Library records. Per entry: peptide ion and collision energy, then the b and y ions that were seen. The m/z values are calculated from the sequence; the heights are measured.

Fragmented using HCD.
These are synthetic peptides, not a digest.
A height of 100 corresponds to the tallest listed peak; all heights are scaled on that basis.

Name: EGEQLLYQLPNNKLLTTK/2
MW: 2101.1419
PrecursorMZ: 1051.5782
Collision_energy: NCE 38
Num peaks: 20
147.11 31 y1+
187.07 60 b2+
248.16 43 y2+
316.11 46 b3+
349.21 47 y3+
444.17 60 b4+
462.29 40 y4+
557.26 57 b5+
575.38 38 y5+
670.34 21 b6+
703.47 25 y6+
817.51 17 y7+
833.40 6 b7+
931.56 8 y8+
961.46 1 b8+
1028.61 100 y9+
1141.69 25 y10+
1269.75 7 y11+
1432.82 12 y12+
1545.90 6 y13+

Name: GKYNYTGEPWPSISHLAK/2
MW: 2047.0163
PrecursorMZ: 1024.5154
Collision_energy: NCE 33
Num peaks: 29
147.11 11 y1+
186.12 38 b2+
218.15 8 y2+
331.23 17 y3+
349.19 27 b3+
463.23 16 b4+
468.29 28 y4+
555.32 51 y5+
626.29 19 b5+
668.41 7 y6+
727.34 10 b6+
755.44 8 y7+
784.36 5 b7+
852.49 100 y8+
859.40 4 b15++
913.41 27 b8+
915.94 4 b16++
951.46 3 b17++
1010.46 3 b9+
1038.57 10 y9+
1135.63 96 y10+
1196.54 17 b10+
1264.67 8 y11+
1321.69 34 y12+
1422.74 33 y13+
1493.71 5 b13+
1580.74 7 b14+
1585.80 10 y14+
1699.84 8 y15+

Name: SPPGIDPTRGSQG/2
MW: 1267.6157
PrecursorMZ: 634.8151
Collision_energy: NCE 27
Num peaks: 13
185.09 46 b2+
282.14 5 b3+
339.17 6 b4+
452.25 17 b5+
542.77 72 y11++
567.28 16 b6+
591.30 62 y12++
597.30 5 b12++
702.35 35 y7+
817.38 28 y8+
930.46 5 y9+
987.49 15 y10+
1084.54 100 y11+

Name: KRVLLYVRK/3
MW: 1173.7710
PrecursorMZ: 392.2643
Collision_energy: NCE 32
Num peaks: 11
147.11 5 y1+
283.18 11 y4++
285.20 10 b2+
303.21 12 y2+
384.27 9 b3+
402.28 55 y3+
497.36 27 b4+
523.85 12 y8++
565.35 100 y4+
610.44 10 b5+
678.43 24 y5+

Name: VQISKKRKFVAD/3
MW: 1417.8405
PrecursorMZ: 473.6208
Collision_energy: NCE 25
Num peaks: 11
134.04 4 y1+
205.08 4 y2+
228.13 22 b2+
341.22 1 b3+
496.31 2 y8++
539.82 16 y9++
558.36 2 b9++
596.36 100 y10++
607.89 7 b10++
643.41 8 b11++
660.39 36 y11++

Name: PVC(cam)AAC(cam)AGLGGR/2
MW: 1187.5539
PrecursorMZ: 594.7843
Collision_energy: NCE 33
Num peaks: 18
175.12 4 y1+
197.13 37 b2+
232.14 2 y2+
289.16 7 y3+
357.16 27 b3+
402.25 3 y4+
428.20 10 b4+
459.27 14 y5+
496.72 9 y10++
499.23 5 b5+
530.30 15 y6+
546.26 2 y11++
659.26 1 b6+
690.34 33 y7+
761.37 44 y8+
832.41 45 y9+
992.44 100 y10+
1091.51 16 y11+

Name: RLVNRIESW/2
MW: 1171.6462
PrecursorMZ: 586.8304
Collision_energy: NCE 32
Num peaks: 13
205.10 54 y1+
270.19 8 b2+
292.13 69 y2+
320.21 35 b5++
369.26 15 b3+
376.75 8 b6++
421.17 4 y3+
441.27 100 b7++
483.30 15 b4+
484.79 38 b8++
804.40 12 y6+
903.47 35 y7+
1016.55 46 y8+

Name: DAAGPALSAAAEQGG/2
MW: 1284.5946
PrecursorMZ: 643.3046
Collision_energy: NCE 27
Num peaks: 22
133.06 41 y2+
187.07 88 b2+
258.11 86 b3+
261.12 100 y3+
315.13 51 b4+
390.16 27 y4+
412.18 15 b5+
461.20 31 y5+
483.22 39 b6+
532.24 24 y6+
596.30 97 b7+
603.27 21 y7+
683.34 28 b8+
690.31 47 y8+
754.37 24 b9+
803.39 9 y9+
825.41 64 b10+
896.45 76 b11+
971.48 20 y11+
1025.49 29 b12+
1028.50 15 y12+
1153.55 4 b13+

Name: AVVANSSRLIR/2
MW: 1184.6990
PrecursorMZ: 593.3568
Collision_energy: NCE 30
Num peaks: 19
171.11 59 b2+
175.12 100 y1+
270.18 36 b3+
288.20 10 y2+
341.22 9 b4+
366.23 4 y6++
401.29 11 y3+
455.26 4 b5+
458.77 7 y8++
506.30 3 b10++
508.30 37 y9++
557.84 7 y10++
644.42 3 y5+
785.43 5 b8+
845.50 4 y7+
898.51 10 b9+
916.53 9 y8+
1011.59 45 b10+
1015.60 4 y9+

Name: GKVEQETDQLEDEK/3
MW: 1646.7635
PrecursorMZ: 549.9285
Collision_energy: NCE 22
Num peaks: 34
147.11 6 y1+
186.12 20 b2+
271.65 2 b5++
276.16 20 y2+
285.19 6 b3+
317.16 13 y5++
336.17 11 b6++
381.19 14 y6++
386.70 20 b7++
391.18 25 y3+
414.23 22 b4+
438.70 11 y7++
444.21 34 b8++
489.22 12 y8++
508.24 31 b9++
520.22 100 y4+
542.29 27 b5+
553.75 6 y9++
564.78 23 b10++
617.78 8 y10++
629.30 5 b11++
633.31 92 y5+
671.34 35 b6+
682.30 1 y11++
686.82 7 b12++
731.83 3 y12++
751.34 3 b13++
761.37 45 y6+
772.38 17 b7+
876.39 43 y7+
887.41 25 b8+
977.44 12 y8+
1015.47 26 b9+
1106.48 2 y9+

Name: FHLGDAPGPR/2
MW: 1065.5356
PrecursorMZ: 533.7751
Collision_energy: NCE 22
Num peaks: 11
285.13 100 b2+
398.22 43 b3+
426.25 7 y4+
455.24 3 b4+
460.24 39 y9++
497.28 22 y5+
570.27 13 b5+
612.31 4 y6+
641.30 5 b6+
669.33 52 y7+
782.42 87 y8+

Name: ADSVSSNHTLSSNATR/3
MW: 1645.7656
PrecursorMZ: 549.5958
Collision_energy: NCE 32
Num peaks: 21
175.12 4 y1+
187.07 26 b2+
274.10 15 b3+
276.17 1 y2+
347.20 3 y3+
461.25 4 y4+
493.75 14 y9++
548.28 9 y5+
550.78 5 y10++
594.29 11 y11++
635.31 28 y6+
637.81 100 y12++
687.34 19 y13++
730.86 45 y14++
748.39 25 y7+
788.37 13 y15++
849.44 32 y8+
986.50 7 y9+
1100.54 2 y10+
1187.58 2 y11+
1274.61 2 y12+

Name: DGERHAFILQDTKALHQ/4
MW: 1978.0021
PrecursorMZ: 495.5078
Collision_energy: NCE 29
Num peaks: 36
147.08 65 y1+
173.06 2 b2+
284.14 50 y2+
298.13 32 b5++
298.68 10 y5++
333.65 38 b6++
349.20 100 y6++
397.22 8 y3+
406.72 4 y7++
407.19 56 b7++
458.20 8 b4+
463.73 72 b8++
468.26 53 y4+
470.75 11 y8++
520.27 33 b9++
527.29 33 y9++
528.27 6 b14+++
565.97 5 b15+++
583.83 33 y10++
584.30 36 b10++
595.26 28 b5+
596.35 15 y5+
602.99 3 y15+++
611.65 17 b16+++
641.81 75 b11++
657.36 16 y11++
692.88 13 y12++
697.40 6 y6+
791.90 7 b14++
812.43 15 y7+
813.36 25 b7+
848.44 4 b15++
926.45 23 b8+
940.48 5 y8+
1039.53 10 b9+
1053.57 4 y9+

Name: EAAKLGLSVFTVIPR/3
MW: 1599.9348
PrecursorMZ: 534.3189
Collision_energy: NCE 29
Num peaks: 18
175.12 5 y1+
201.09 1 b2+
272.17 20 y2+
293.19 3 y5++
366.72 7 y6++
385.26 39 y3+
400.22 1 b4+
484.32 67 y4+
513.30 1 b5+
585.37 100 y5+
665.39 9 b13++
683.41 4 b7+
732.44 74 y6+
770.44 18 b8+
831.51 5 y7+
869.51 17 b9+
918.54 2 y8+
1016.58 3 b10+